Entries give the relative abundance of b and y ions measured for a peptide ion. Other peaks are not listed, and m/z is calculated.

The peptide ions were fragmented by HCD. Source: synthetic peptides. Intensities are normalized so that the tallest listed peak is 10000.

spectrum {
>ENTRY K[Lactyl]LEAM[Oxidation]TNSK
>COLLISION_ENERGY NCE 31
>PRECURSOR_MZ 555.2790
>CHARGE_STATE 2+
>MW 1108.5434
mass/charge	Relative intensity	Annotation
796.351	10000	y7+
314.207	3538	b2+
909.435	3188	y8+
443.250	2433	b3+
667.308	2246	y6+
147.113	1993	y1+
449.235	1379	y4+
234.145	1027	y2+
596.271	948	y5+
348.188	861	y3+
514.287	839	b4+
331.165	197	b5++
661.323	98	b5+
876.413	85	b7+
225.121	29	y4++
}

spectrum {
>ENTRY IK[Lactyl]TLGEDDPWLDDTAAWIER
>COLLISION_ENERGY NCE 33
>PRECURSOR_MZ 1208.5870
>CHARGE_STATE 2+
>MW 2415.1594
mass/charge	Relative intensity	Annotation
1472.717	10000	y12+
314.207	4399	b2+
415.255	4182	b3+
846.447	3723	y7+
1076.501	3201	y9+
961.474	3191	y8+
1189.585	2522	y10+
175.119	2374	y1+
603.325	1932	y4+
417.246	1727	y3+
674.362	1368	y5+
1375.664	1150	y11+
745.399	1025	y6+
1888.835	906	y16+
1702.771	891	y14+
1587.744	878	y13+
304.162	820	y2+
1455.700	418	b12+
736.862	282	y12++
1831.813	239	y15+
1570.727	204	b13+
944.457	183	b8+
585.361	179	b5+
}

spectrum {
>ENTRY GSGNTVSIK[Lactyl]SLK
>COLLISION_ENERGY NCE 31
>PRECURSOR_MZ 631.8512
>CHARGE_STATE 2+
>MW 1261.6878
mass/charge	Relative intensity	Annotation
747.461	10000	y6+
846.529	5361	y7+
147.113	3337	y1+
347.229	2717	y3+
547.345	2664	y4+
947.577	2188	y8+
145.061	2059	b2+
660.429	1490	y5+
316.125	1068	b4+
260.197	824	y2+
417.173	729	b5+
516.241	620	b6+
1061.620	407	y9+
1118.642	303	y10+
202.082	300	b3+
603.273	203	b7+
716.357	171	b8+
1003.505	150	b10+
374.234	123	y6++
916.473	60	b9+
474.292	19	y8++
}

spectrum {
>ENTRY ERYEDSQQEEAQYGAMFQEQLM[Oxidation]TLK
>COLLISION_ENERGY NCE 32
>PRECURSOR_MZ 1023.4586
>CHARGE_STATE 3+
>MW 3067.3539
mass/charge	Relative intensity	Annotation
147.113	10000	y1+
642.820	3079	y10++
1412.691	2734	y12+
952.450	2666	y16++
908.374	2661	b7+
1153.592	2605	y9+
1365.555	2162	b11+
260.197	2119	y2+
583.241	2029	b9++
878.465	1849	y7+
1036.433	1848	b8+
693.284	1816	b5+
1656.677	1788	b13+
1784.736	1779	b15+
1246.059	1716	y21++
361.245	1495	y3+
1188.546	1447	y20++
749.423	1432	y6+
828.842	1399	b13++
1294.518	1362	b10+
577.300	909	y9++
1493.614	892	b12+
1575.755	865	y13+
1355.670	801	y11+
1165.476	724	b9+
449.214	578	b3+
508.280	489	y4+
892.872	450	b15++
375.215	402	y6++
1774.850	374	y15+
857.353	304	b14++
621.364	246	y5+
683.281	243	b11++
}

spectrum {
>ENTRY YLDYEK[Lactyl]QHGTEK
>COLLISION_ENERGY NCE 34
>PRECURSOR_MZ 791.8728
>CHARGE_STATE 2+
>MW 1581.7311
mass/charge	Relative intensity	Annotation
1306.591	10000	y10+
571.283	6006	y5+
392.182	5913	b3+
1307.590	5269	b10+
653.799	4221	y10++
899.458	4221	y7+
1191.564	3862	y9+
1028.501	3743	y8+
277.155	3604	b2+
434.225	3213	y4+
596.286	2301	y9++
710.341	2045	y11++
147.113	1730	y1+
699.342	1683	y6+
654.299	1327	b10++
1419.675	1069	y11+
377.203	847	y3+
276.155	834	y2+
}

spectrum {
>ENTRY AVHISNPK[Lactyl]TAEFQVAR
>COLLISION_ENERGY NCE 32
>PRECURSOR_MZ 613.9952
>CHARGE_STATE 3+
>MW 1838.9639
mass/charge	Relative intensity	Annotation
921.479	10000	y8+
620.352	5308	y5+
622.331	5063	b6+
820.431	4922	y7+
749.394	4792	y6+
308.172	4739	b3+
421.256	2644	b4+
175.119	2524	y1+
246.156	2415	y2+
473.283	2111	y4+
508.288	1838	b5+
345.224	1669	y3+
510.777	1203	b9++
719.383	1109	b7+
609.828	944	y10++
919.500	909	b8+
546.296	796	b10++
561.301	627	y9++
310.679	599	y5++
610.817	543	b11++
171.113	516	b2+
1121.595	474	y9+
684.351	296	b12++
1220.627	290	b11+
461.243	235	y8++
797.915	211	b14++
375.201	201	y6++
1218.648	166	y10+
460.253	108	b8++
1020.547	108	b9+
360.195	79	b7++
833.433	64	b15++
}

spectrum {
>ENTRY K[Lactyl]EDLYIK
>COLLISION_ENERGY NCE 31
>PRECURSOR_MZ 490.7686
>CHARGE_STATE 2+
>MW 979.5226
mass/charge	Relative intensity	Annotation
147.113	10000	y1+
651.371	7124	y5+
780.414	6543	y6+
260.197	6108	y2+
445.193	4758	b3+
330.166	3418	b2+
558.277	3022	b4+
423.260	2939	y3+
536.344	1982	y4+
721.340	1522	b5+
834.424	206	b6+
361.174	11	b5++
}

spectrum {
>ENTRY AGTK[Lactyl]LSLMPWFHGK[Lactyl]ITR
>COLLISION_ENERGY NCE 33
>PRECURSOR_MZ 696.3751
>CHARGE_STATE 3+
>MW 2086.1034
mass/charge	Relative intensity	Annotation
607.327	10000	y9++
1213.648	8442	y9+
930.516	4287	y7+
783.447	4111	y6+
646.388	3303	y5+
772.906	2312	y12++
672.848	1978	y10++
1116.595	1343	y8+
175.119	1299	y1+
829.448	1181	y13++
589.367	1072	y4+
392.227	1066	y6++
558.801	912	y8++
721.368	671	b12++
430.230	596	b4+
1344.688	551	y10+
465.761	536	y7++
276.167	459	y2+
543.314	329	b5+
129.066	312	b2+
230.114	292	b3+
729.390	270	y11++
389.251	246	y3+
}

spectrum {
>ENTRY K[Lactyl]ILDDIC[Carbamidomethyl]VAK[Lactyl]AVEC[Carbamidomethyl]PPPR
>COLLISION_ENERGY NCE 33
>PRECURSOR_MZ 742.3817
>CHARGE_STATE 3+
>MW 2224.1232
mass/charge	Relative intensity	Annotation
466.277	10000	y4+
175.119	3071	y1+
657.345	2634	b5+
314.207	2095	b2+
770.429	2074	b6+
369.224	1515	y3+
233.642	1249	y4++
542.318	1109	b4+
1568.792	978	y13+
427.292	880	b3+
}

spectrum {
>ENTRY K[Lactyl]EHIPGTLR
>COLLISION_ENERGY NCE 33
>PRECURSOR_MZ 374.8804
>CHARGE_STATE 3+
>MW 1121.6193
mass/charge	Relative intensity	Annotation
467.225	10000	b3+
543.325	9946	y5+
446.272	9111	y4+
175.119	3977	y1+
272.166	2964	y5++
288.203	1399	y2+
389.251	1377	y3+
330.166	873	b2+
234.116	451	b3++
580.309	417	b4+
656.409	288	y6+
}

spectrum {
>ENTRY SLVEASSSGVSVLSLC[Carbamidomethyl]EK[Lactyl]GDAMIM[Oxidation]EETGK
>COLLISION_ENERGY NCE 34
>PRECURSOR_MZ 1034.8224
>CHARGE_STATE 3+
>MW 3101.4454
mass/charge	Relative intensity	Annotation
201.123	10000	b2+
1197.513	7036	y11+
1397.629	4895	y12+
710.303	4700	y6+
305.182	4229	y3+
147.113	4004	y1+
1450.167	3953	b27++
917.457	3374	b10+
434.225	3210	y4+
563.267	3198	y5+
}

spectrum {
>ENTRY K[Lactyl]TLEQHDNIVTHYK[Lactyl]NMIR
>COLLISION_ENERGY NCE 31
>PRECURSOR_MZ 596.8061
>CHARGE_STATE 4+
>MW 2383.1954
mass/charge	Relative intensity	Annotation
695.018	10000	y16+++
728.700	6909	y17+++
896.466	6567	y6+
175.119	6240	y1+
733.403	5386	y5+
856.930	4998	y13++
788.401	4419	y12++
302.171	4243	b2+
517.266	4036	y7++
533.286	3530	y4+
730.888	3113	y11++
1033.525	2988	y7+
571.623	2866	y13+++
617.324	2815	y9++
1134.572	2644	y8+
415.255	2507	b3+
519.746	2311	b8++
419.243	2062	y3+
567.790	1981	y8++
657.323	1967	y15+++
448.737	1925	y6++
614.309	1735	y14+++
462.725	1277	b7++
576.288	1166	b9++
920.960	797	y14++
288.203	728	y2+
673.866	708	y10++
983.487	650	b15++
367.205	625	y5++
737.369	619	b17+++
405.211	618	b6++
826.407	434	b13++
809.415	362	b6+
1250.638	340	b10+
1151.569	333	b9+
487.594	303	y11+++
985.481	297	y15++
1038.485	216	b8+
625.822	209	b10++
1092.547	192	y17++
1233.641	175	y9+
672.356	164	b5+
924.442	156	b7+
496.920	118	b12+++
1575.795	66	y12+
}

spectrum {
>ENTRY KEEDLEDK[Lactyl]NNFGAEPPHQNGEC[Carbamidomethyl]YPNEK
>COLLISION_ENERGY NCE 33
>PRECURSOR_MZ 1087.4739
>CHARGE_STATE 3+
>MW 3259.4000
mass/charge	Relative intensity	Annotation
487.251	10000	y4+
1691.740	3025	b14+
650.314	2827	y5+
147.113	2686	y1+
502.214	2404	b4+
390.198	2323	y3+
}